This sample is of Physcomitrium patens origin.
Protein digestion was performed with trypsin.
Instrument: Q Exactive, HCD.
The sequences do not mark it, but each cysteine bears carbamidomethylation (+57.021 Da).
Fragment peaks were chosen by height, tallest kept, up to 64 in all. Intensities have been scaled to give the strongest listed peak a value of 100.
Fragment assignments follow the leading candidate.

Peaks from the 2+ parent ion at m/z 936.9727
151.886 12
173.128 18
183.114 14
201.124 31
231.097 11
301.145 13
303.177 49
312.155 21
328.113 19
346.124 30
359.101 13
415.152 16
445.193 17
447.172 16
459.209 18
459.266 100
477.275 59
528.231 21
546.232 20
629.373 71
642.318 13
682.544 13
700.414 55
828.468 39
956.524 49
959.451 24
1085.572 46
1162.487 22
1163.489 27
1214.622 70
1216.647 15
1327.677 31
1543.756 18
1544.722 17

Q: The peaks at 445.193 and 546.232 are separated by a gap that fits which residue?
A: The two peaks differ by 101.039; this matches threonine (T), residue mass 101.048.

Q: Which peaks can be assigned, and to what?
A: 459.27 -> y4, 629.37 -> y6, 1214.62 -> y11, 700.41 -> y7, 956.52 -> y9, 303.18 -> y2, 1085.57 -> y10, 828.47 -> y8, 201.12 -> b2, 1327.68 -> y12, 346.12 -> internal TED, 312.16 -> b3-H2O, 528.23 -> b5-H2O, 546.23 -> b5, 328.11 -> internal TED-H2O, 173.13 -> a2, 459.21 -> internal EDTL, 1543.76 -> y14, 445.19 -> b4, 447.17 -> internal TEDT, 183.11 -> b2-H2O, 231.10 -> internal TE

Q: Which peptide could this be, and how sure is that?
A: VTEDTLEEQQAGIGVQR [confident]

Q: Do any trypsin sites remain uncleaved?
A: There are none.

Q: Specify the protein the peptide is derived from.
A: Iron permease, FTR1-like protein (FTR1, A9U3F7), residues 121 to 137.

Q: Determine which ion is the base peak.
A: Identity of m/z 459.266: y4 - the last 4 residues (GVQR), charge 1+.

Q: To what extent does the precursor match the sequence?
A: The calculated m/z comes out at 936.9685, for an error of +4.5 ppm.